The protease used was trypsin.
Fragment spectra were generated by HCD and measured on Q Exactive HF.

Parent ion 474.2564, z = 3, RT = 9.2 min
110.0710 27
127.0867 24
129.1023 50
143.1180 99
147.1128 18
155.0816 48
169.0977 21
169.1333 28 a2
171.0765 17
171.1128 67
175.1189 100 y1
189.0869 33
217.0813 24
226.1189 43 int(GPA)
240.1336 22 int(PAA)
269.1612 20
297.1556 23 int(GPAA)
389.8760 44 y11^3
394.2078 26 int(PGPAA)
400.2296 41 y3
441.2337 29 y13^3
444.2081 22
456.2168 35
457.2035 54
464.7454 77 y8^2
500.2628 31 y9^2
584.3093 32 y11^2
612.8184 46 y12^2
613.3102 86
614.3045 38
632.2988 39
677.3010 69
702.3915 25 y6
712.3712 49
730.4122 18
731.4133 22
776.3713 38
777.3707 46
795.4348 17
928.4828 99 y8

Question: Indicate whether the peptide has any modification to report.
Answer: No, none.

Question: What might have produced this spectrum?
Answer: VPGPAAPESSKPQR
Posterior probability: 99%
Other possibilities: -